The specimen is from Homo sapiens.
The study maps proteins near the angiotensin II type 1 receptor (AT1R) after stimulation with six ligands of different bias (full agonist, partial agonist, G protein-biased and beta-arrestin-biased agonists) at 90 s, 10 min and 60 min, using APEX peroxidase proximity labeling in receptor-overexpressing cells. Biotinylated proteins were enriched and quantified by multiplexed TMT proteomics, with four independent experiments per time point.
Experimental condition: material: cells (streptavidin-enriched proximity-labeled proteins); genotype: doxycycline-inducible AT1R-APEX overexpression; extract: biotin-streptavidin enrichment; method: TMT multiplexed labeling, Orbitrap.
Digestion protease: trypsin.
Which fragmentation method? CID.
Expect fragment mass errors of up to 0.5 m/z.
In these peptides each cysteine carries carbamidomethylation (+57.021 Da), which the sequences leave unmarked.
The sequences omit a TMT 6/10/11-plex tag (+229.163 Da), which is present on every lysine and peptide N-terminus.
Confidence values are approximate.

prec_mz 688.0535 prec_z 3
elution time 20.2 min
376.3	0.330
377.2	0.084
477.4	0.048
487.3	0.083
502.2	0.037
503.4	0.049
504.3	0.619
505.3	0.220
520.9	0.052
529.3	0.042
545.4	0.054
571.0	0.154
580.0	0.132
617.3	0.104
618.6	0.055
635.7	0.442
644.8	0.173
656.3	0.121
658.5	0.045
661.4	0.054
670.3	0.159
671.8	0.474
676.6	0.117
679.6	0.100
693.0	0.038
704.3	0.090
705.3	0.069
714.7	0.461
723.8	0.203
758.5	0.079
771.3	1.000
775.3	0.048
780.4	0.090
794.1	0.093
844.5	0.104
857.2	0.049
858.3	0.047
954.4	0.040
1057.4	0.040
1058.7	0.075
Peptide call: EQQELSLTEASLQK
Match confidence: 0.99
Mods: only the fixed ones
Monoisotopic mass: 2061.1359 Da
Explained intensity: 47%
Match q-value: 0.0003
Protein: Unconventional myosin-X (MYO10, Q9HD67)
Location: 905-918
Species: Homo sapiens
Precursor neutral mass: 2061.139 Da
Order not shown by the fragments: E1-Q2, Q3-L5, S6-L7
Ion assignments:
376.3 y1
377.2 y1 M+1
487.3 b2
503.4 y7(2+)
504.3 y2
505.3 y2 M+1
529.3 b7(2+)
571.0 b8-18(2+)
580.0 b8(2+)
617.3 y3
635.7 b9-18(2+)
644.8 b9(2+)
704.3 y4
723.8 b11(2+)
758.5 y5-17
775.3 y5
857.2 b5
1057.4 b7